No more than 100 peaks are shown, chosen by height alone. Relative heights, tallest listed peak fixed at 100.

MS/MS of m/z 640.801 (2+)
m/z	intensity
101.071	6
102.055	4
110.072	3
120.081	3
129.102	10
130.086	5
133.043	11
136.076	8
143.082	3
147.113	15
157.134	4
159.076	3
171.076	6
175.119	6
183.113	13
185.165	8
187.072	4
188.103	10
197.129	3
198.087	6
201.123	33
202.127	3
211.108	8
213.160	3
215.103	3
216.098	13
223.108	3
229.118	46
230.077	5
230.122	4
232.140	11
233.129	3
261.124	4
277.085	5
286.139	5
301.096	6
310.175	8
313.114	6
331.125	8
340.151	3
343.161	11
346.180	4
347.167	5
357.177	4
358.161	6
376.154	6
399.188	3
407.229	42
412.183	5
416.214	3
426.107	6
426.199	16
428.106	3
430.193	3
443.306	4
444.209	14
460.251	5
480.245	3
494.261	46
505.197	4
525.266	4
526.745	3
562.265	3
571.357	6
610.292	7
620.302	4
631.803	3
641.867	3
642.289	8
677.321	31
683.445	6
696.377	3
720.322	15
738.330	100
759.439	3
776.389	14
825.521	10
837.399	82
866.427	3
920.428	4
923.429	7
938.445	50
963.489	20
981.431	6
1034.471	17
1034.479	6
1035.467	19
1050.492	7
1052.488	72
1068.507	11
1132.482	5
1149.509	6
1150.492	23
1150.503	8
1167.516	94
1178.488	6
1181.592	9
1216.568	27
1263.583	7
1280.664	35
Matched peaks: 738.330 [y6], 1167.516 [y10], 837.399 [y7], 1052.488 [y9], 938.445 [y8], 229.118 [b2], 494.261 [y4], 407.229 [y3], 201.123 [a2], 1150.492 [y10-NH3], 1035.467 [y9-NH3], 426.199 [b4-H2O], 720.322 [y6-H2O], 147.113 [y1], 444.209 [b4], 216.098 [int. NT], 343.161 [b3], 188.103 [int. NT-CO], 129.102 [y1-H2O], 1150.503 [y10-H2O isotope], 331.125 [int. DNT], 136.076 [imm Y], 310.175 [y2], 211.108 [b2-H2O], 313.114 [int. DNT-H2O], 1034.479 [y9-H2O], 198.087 [int. NT-H2O], 1149.509 [y10-H2O], 130.086 [y1-NH3], 230.077 [int. DN], 920.428 [y8-H2O], 261.124 [int. PY], 525.266 [b5-H2O], 102.055 [imm E], 230.122 [b2 isotope], 233.129 [int. PY-CO], 526.745 [y9(2+)], 416.214 [a4], 631.803 [precursor-H2O(2+)], 430.193 [int. DNTV], 202.127 [a2 isotope]
Peptide: IDNTVEDSPYK
Match confidence: fairly high, 90%
Mods: none; Theoretical neutral mass: 1279.5932 Da; Explained intensity: 66%; Bond coverage: 9 of 10; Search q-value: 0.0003; Measured neutral mass: 1279.587 Da

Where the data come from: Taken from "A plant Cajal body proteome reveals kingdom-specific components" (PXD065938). Biological source: Nicotiana benthamiana. Sample details: material: leaf nuclear fractions and isolated Cajal bodies; extract: fluorescence-activated sorted nuclei and particles, crosslink reversed; method: label-free, Orbitrap Exploris 480, top20 HCD; pooled peak list. Proteins were proteolysed with trypsin. The software merged each recognised isotope cluster into one peak at charge 1.